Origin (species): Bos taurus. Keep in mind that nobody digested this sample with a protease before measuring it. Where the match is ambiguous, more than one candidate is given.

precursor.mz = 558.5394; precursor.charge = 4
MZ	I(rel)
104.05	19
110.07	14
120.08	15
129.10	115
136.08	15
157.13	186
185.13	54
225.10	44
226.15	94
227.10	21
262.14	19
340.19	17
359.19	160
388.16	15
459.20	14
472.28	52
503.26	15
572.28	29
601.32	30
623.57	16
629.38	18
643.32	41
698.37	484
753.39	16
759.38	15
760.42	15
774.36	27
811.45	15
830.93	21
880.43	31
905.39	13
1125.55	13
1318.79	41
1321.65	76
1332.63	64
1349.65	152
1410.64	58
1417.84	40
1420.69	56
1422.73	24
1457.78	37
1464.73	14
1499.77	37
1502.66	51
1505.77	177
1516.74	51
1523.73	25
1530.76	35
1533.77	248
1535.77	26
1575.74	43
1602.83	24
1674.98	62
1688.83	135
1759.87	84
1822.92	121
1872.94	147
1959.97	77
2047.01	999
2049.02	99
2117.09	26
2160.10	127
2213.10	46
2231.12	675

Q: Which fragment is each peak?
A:
  262.14 y2 +KD
  359.19 y3 +P
  472.28 y4 +L
  601.32 y5 +E
  698.37 y6 +P
  811.45 y7 +L
  1457.78 y12
  1822.92 y15 +YAM
  1959.97 y16 +H
  2047.01 y17 +S
  2160.10 y18 +I
  185.13 b2 +AI
  572.28 b5 +SHY
  643.32 b6 +A
  774.36 b7 +M
  905.39 b8 +M
  1420.69 b12
  1533.77 b13 +L
  1759.87 b15 +PE
  880.43 b15(2+)
  1872.94 b16 +L
  1516.74 b13-17
  157.13 a2
  1505.77 a13
  2231.12 parent
  225.10 int SH
  226.15 int PK
  227.10 int PE
  340.19 int LPE
  388.16 int SHY
  459.20 int SHYA
  104.05 immonium M
  110.07 immonium H
  136.08 immonium Y

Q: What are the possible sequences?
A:
  AISHYAMMKKMQLPELPKD (0.99)

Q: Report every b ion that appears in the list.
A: b2, b5, b6, b7, b8, b12, b13, b15 and b16.